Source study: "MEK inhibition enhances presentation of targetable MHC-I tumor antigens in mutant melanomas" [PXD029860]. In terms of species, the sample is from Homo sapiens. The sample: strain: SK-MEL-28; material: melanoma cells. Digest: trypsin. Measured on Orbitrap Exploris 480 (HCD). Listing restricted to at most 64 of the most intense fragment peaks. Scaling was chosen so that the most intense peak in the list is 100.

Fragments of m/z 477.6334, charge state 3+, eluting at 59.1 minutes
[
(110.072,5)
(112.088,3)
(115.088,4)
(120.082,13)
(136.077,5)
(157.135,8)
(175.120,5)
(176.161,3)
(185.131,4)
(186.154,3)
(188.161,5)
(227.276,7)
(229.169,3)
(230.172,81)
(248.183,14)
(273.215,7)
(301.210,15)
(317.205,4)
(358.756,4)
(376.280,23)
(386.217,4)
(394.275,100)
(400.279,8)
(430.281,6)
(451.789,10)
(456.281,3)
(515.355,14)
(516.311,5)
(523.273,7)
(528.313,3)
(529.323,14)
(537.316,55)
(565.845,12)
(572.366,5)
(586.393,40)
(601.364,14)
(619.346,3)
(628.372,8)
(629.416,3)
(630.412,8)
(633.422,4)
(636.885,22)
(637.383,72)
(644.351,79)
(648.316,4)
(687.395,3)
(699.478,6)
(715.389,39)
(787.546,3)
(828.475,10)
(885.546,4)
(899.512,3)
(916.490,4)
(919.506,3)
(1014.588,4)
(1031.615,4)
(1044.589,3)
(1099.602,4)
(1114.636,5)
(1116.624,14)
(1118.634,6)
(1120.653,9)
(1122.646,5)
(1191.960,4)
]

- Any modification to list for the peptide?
  Yes, record a TMT 6/10/11-plex tag on the N-terminus and a TMT 6/10/11-plex tag on K9.

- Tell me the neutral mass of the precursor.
  The expression (m/z − 1.00728) × 3 evaluates to 1429.878 Da.

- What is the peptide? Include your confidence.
  (+229.16)-AVEDAIARK(+229.16)
Confidence in the match: very high

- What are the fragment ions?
  376.28 is y1, 358.76 is y4²⁺, 787.55 is y5, 394.28 is y5²⁺, 451.79 is y6²⁺, 1031.62 is y7, 516.31 is y7²⁺, 565.85 is y8²⁺, 301.21 is b1, 400.28 is b2, 529.32 is b3, 644.35 is b4, 715.39 is b5, 828.48 is b6, 899.51 is b7, 528.31 is b8²⁺, 515.36 is y2-NH3, 586.39 is y3-NH3, 699.48 is y4-NH3, 885.55 is y6-NH3, 1014.59 is y7-NH3, 273.22 is a1, 687.40 is a5, 157.14 is internal-AI-CO, 185.13 is internal-AI, 112.09 is immonium R-NH3, 230.17 is cleaved tag

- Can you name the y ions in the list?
  y1, y4, y5, y6, y7 and y8.

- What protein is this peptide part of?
  Zinc finger CCCH domain-containing protein 18 (ZC3H18, Q86VM9), residues 937 to 945.

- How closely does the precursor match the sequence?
  The calculated m/z comes out at 477.6292, for an error of +8.7 ppm.

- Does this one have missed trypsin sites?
  1 skipped, after R8.